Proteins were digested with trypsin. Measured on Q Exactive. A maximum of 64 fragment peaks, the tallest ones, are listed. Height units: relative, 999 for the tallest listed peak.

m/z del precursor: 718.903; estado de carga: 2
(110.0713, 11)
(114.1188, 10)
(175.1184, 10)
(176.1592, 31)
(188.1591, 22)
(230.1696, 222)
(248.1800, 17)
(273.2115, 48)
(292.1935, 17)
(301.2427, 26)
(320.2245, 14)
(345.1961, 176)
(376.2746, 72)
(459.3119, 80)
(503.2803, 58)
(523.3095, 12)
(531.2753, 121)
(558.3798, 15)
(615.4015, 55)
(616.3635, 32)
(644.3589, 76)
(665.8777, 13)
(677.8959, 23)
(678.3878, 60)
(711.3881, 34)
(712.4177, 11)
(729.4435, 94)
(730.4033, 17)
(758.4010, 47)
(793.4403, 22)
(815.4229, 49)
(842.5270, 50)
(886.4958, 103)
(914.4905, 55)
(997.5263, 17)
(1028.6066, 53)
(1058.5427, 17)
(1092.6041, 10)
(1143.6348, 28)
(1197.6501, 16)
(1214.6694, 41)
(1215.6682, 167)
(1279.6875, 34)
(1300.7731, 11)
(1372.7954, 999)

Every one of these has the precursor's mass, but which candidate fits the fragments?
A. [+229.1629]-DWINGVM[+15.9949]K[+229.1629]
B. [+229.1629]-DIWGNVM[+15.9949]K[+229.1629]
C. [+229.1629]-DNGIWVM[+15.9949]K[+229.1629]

Candidate A.

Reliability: firm
Assignments: 230.1696 is whole tag, 345.1961 is b1, 531.2753 is b2, 886.4958 is a6, 729.4435 is y5-CH4SO, 459.3119 is y2-CH4SO, 644.3589 is b3, 376.2746 is y1, 503.2803 is a2, 914.4905 is b6, 615.4015 is y4-CH4SO, 1028.6066 is y7-CH4SO, 842.5270 is y6-CH4SO, 815.4229 is b5, 758.4010 is b4, 616.3635 is a3, 793.4403 is y5, 730.4033 is a4, 997.5263 is b7-CH4SO, 558.3798 is y3-CH4SO, 523.3095 is y2, 1092.6041 is y7